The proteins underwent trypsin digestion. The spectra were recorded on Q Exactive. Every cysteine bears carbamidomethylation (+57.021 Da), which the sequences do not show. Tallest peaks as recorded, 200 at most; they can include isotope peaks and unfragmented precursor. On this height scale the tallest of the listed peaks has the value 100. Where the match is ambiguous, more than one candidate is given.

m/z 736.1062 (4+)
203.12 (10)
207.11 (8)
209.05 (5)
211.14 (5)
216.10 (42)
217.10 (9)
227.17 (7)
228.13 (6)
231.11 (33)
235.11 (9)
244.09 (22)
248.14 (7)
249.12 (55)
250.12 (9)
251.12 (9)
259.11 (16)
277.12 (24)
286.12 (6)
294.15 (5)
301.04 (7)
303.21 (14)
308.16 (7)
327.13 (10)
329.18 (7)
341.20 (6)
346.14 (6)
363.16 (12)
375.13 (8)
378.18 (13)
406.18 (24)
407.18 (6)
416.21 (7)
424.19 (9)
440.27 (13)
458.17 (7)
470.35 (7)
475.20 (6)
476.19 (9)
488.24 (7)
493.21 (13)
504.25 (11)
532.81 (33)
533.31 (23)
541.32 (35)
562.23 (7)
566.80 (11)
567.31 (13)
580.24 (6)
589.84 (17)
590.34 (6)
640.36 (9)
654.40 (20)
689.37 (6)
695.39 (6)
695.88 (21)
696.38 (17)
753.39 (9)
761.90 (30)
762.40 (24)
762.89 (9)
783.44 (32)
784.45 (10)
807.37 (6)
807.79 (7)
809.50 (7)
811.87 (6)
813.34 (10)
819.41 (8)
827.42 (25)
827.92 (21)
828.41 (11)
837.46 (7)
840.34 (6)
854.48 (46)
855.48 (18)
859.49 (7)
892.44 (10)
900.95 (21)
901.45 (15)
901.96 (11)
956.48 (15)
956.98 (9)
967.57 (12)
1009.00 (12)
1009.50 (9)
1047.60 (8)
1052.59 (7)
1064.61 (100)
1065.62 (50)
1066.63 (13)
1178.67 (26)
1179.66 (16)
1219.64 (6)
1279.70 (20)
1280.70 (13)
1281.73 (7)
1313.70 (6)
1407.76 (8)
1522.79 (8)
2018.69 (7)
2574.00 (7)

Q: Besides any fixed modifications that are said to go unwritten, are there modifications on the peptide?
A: No modifications to list.

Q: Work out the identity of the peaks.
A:
y(2) +KR: 303.21
y(3) +H: 440.27
y(4) +T: 541.32
y(5) +I: 654.40
y(6) +E: 783.44
y(7) +A: 854.48
y(8) +L: 967.57
y(9) +P: 1064.61
y(9) 2+: 532.81
y(10) +N: 1178.67
y(10) 2+: 589.84
y(11) +T: 1279.70
y(11) 2+: 640.36
y(12) +Q: 1407.76
y(13) +D: 1522.79
y(13) 2+: 761.90
y(14) 2+ +M: 827.42
y(15) 2+ +F: 900.95
b(2) +EF: 277.12
b(3) +F: 424.19
b(7): 813.34
y(7)-NH3: 837.46
y(9)-NH3: 1047.60
y(12)-H2O 2+: 695.39
y(12)-NH3 2+: 695.88
y(13)-NH3 2+: 753.39
y(15)-NH3 2+: 892.44
y(16)-NH3 2+: 956.48
b(2)-H2O: 259.11
b(3)-H2O: 406.18
b(4)-H2O: 493.21
b(5)-H2O: 580.24
a(2): 249.12
FS-CO internal: 207.11
PL internal: 211.14
SQ internal: 216.10
FS-H2O internal: 217.10
FS internal: 235.11
DQ internal: 244.09
SQL internal: 329.18
SQF internal: 363.16
MDQ internal: 375.13
SSQL internal: 416.21
a(2) 13C: 250.12
b(3)-H2O 13C: 407.18
y(9) 2+ 13C: 533.31
y(10) 2+ 13C: 590.34
y(12)-NH3 2+ 13C: 696.38
y(13) 2+ 13C: 762.40
y(14) 2+ 13C: 827.92
y(14) 2+ 13C2: 828.41
y(7) 13C: 855.48
y(16)-NH3 2+ 13C: 956.98
y(9) 13C: 1065.62
y(9) 13C2: 1066.63
y(11) 13C: 1280.70

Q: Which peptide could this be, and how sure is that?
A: EFFSSSQLSQFMDQTNPLAEITHKR
Match probability: 0.99
Not ruled out: -